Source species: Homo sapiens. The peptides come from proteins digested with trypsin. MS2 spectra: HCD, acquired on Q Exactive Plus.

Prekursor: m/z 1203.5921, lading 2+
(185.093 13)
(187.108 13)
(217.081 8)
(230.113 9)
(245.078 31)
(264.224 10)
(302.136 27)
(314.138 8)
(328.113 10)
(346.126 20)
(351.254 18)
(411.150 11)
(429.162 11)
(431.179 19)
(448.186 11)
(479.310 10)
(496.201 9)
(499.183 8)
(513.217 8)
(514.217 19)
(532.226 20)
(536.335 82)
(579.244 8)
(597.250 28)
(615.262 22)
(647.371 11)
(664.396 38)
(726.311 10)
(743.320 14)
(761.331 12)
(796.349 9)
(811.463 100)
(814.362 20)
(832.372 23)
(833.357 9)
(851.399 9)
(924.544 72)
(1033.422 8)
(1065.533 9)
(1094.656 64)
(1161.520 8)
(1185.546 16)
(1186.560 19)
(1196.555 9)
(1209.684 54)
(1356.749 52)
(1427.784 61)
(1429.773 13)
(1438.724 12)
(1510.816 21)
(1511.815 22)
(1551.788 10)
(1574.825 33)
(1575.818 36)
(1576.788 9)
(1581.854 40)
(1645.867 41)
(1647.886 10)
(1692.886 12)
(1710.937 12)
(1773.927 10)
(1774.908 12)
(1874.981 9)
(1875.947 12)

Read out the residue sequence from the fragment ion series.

With m/z 1203.5921 and charge 2+, the precursor has a neutral mass of 2405.170 Da.

With water plus a proton (19.018) as the starting point, the y ladder from the C-terminus reads:
y ion 264.224: +245.206 = a gap that this step does not resolve
y ion 351.254: +87.030 = S
y ion 479.310: +128.056 = Q
y ion 536.335: +57.025 = G
y ion 664.396: +128.061 = Q
y ion 811.463: +147.067 = F
y ion 924.544: +113.081 = L/I
y ion 1094.656: +170.112 = tentatively A + V, or G + L/I, order unknown
y ion 1209.684: +115.028 = D
y ion 1356.749: +147.065 = F
y ion 1427.784: +71.035 = A
y ion 1574.825: +147.041 = M(+15.99)
y ion 1645.867: +71.042 = A
y ion 1773.927: +128.060 = Q
y ion 1874.981: +101.054 = T
Remainder from the last y ion to MH+: 531.20 = a gap that this step does not resolve

From the N-terminus, the b series, with one proton (1.007) as its origin:
b2 187.108: +186.101 = tentatively S + V, order unknown
b3 302.136: +115.028 = D
b4 431.179: +129.043 = E
b5 532.226: +101.047 = T
b7 761.331: +229.105 = tentatively Q + T, order unknown
b8 832.372: +71.041 = A

Reading, N- to C-terminus: <gap 186.101>DETTQAM[Oxidation]AFD<gap 170.112>LFQGQS<gap 245.206> (unresolved stretches are given as masses). Each L may be isoleucine.

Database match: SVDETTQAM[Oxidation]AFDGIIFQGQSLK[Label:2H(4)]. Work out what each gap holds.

SV weighs 186.100, for the gap of 186.101.
GI weighs 170.106, for the gap of 170.112.
LK[Label:2H(4)] weighs 245.204, for the gap of 245.206.
The whole peptide comes to 2405.172 Da, against 2405.170 measured.

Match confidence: 99%
What each peak is:
ion	m/z
b2	187.108
int. DE-CO	217.081
int. TQ	230.113
int. DE	245.078
y2	264.224
b3	302.136
int. DET-H2O	328.113
int. DET	346.126
y3	351.254
b4	431.179
int. TQAM[Oxidation]	448.186
y4	479.310
b5-H2O	514.217
b5	532.226
y5	536.335
b6-H2O	615.262
y6-NH3	647.371
y6	664.396
b7-H2O	743.320
b7	761.331
y7	811.463
b8-H2O	814.362
b8	832.372
y8	924.544
b10-NH3	1033.422
y10	1094.656
y11	1209.684
y12	1356.749
y13	1427.784
y14-CH4SO	1510.816
y14-CH4SO 13C	1511.815
y14	1574.825
y14 13C	1575.818
y15-CH4SO	1581.854
y15	1645.867
y16	1773.927
y17	1874.981